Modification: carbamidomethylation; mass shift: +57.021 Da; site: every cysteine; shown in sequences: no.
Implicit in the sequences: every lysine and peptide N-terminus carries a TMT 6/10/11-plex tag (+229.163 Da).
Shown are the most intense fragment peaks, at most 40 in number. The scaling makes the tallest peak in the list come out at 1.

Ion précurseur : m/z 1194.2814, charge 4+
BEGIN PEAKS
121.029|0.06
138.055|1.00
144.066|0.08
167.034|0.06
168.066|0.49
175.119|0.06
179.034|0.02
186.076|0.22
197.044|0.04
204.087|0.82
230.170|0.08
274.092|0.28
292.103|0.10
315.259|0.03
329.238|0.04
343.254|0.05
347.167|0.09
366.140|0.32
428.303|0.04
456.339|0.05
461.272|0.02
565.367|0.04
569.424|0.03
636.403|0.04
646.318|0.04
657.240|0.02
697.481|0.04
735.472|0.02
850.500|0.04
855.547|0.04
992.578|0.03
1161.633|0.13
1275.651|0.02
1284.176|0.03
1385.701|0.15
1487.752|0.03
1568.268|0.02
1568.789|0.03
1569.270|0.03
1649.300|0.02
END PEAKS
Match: VVHAVDAALTAFNAQSN[Glycan:HexNAc4Hex5NeuAc2]GSYFR isolated at M+2 - high
Modifications: an N-glycan of composition HexNAc4Hex5NeuAc2 on N17; Formula: C196[13C]4H312N37[15N]O95; Calculated monoisotopic mass: 4771.0856 Da; Share of listed intensity explained: 83%; Bond coverage: 9 of 21; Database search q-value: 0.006; Taxon: Canis lupus; Precursor neutral mass: 4773.096 Da (M+2 peak); Order not fixed by the main ion series: L9-F21
Fragment ions: ox HexNAc fragment 138.055 | ox HexNAc fragment 144.066 | ox HexNAc-2H2O 168.066 | y1 175.119 | ox HexNAc-H2O 186.076 | ox HexNAc 204.087 | tag ion 230.170 | ox NeuAc-H2O 274.092 | ox NeuAc 292.103 | b1 329.238 | ox HexHexNAc 366.140 | b2 428.303 | b7^2 461.272 | b3 565.367 | b4 636.403 | ox HexHexNAcNeuAc 657.240 | b5 735.472 | b6 850.500 | b8 992.578 | Y0^2 1284.176 | Y1^2 1385.701 | Y3^2 1568.268 | Y4^2 1649.300

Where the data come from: This sample is of Canis lupus familiaris origin. Experimental condition: material: cerebrospinal fluid; multiplexed groups: intervertebral disc herniation and healthy control, with pooled internal standard. Protease: trypsin. The instrument in this experiment was Q Exactive Plus.